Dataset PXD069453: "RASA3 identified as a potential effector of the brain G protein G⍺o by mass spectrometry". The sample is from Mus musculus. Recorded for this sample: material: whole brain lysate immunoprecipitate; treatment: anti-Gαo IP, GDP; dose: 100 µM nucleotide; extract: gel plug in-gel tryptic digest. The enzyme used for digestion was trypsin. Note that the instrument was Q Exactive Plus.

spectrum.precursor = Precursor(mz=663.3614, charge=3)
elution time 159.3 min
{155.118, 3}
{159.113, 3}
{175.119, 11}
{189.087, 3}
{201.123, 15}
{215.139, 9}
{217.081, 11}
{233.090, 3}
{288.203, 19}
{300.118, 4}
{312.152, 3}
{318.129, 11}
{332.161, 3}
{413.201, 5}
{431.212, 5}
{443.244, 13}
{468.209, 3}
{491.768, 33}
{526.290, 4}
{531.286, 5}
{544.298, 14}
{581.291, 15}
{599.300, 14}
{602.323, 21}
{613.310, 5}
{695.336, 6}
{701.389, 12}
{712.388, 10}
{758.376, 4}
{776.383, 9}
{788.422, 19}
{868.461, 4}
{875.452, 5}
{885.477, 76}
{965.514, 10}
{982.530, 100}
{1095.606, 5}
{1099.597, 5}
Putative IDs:
1. TDTLLYSVLPPSVANELR | 99%
Chemical formula: C89H146N22O29
Calculated monoisotopic mass: 1987.0626 Da
Cleavages seen: 13 of 17
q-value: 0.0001
Protein: Guanylate cyclase soluble subunit beta-1 (Gucy1b1, O54865)
Residues: 390-407
Neutral mass: 1987.062 Da
Fragment matches:
* 175.119 = y1 +R
* 288.203 = y2 +L
* 531.286 = y4 +NE
* 602.323 = y5 +A
* 701.389 = y6 +V
* 788.422 = y7 +S
* 885.477 = y8 +P
* 443.244 = y8++
* 982.530 = y9 +P
* 491.768 = y9++
* 1095.606 = y10 +L
* 217.081 = b2 +TD
* 318.129 = b3 +T
* 431.212 = b4 +L
* 544.298 = b5 +L
* 300.118 = b3-H2O
* 413.201 = b4-H2O
* 526.290 = b5-H2O
* 776.383 = b7-H2O
* 875.452 = b8-H2O
* 189.087 = a2
* 215.139 = int. TL